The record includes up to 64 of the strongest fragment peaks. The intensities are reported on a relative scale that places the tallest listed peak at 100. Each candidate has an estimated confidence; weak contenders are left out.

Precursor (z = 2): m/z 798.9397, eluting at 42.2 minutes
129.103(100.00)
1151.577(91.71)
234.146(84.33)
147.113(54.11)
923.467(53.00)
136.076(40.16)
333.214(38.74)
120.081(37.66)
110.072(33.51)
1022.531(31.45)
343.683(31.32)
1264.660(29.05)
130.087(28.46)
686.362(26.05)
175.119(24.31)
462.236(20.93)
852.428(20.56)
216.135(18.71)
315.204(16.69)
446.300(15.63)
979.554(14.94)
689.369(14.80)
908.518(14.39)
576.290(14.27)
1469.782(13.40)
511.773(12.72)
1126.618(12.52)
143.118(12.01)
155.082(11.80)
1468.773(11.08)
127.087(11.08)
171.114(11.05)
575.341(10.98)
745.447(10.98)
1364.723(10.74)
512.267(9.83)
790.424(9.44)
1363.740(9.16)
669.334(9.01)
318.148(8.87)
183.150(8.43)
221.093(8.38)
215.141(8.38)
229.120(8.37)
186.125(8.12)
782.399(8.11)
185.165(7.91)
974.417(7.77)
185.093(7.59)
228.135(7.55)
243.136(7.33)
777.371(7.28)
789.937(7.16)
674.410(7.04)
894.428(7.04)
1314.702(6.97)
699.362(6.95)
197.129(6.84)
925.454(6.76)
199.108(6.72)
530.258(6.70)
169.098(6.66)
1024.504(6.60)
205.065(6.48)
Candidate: KGPSTFAYAVEIVSK [90%]
Mods: none
Chemical formula: C74H117N17O22
Theoretical neutral mass: 1595.8559 Da
Precursor error: +5.6 ppm
Measured neutral mass: 1595.865 Da
Order taken from the database: S4-T5
Matched peaks:
120.08	imm(F)
127.09	int GP-CO
129.10	y1-H2O
130.09	y1-NH3
136.08	imm(Y)
143.12	int AV-CO
147.11	y1
155.08	int GP
169.10	b2-NH3
171.11	int AV
185.09	int PS
186.13	b2
215.14	int EI-CO
216.14	y2-H2O
229.12	int VE
234.15	y2
243.14	int EI
315.20	y3-H2O
333.21	y3
446.30	y4
462.24	b9++
511.77	b10++
575.34	y5
576.29	b11++
674.41	y6
689.37	b7
745.45	y7
789.94	parent-H2O++
790.42	parent-NH3++
852.43	b8
908.52	y8
923.47	b9
979.55	y9
1022.53	b10
1126.62	y10
1151.58	b11
1264.66	b12
1314.70	y12
1363.74	b13
1468.77	y14
1469.78	y14 isotope

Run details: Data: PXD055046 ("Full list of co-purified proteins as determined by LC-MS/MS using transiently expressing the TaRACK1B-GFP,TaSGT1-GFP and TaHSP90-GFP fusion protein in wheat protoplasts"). Sample: Triticum aestivum. Conditions of this sample: material: protoplasts; genotype: transient expression of TaSGT1-GFP; treatment: bait TaSGT1-GFP; time: 16 h after transfection; extract: immunoprecipitation eluate. The protease here was trypsin. Ions fragmented via HCD.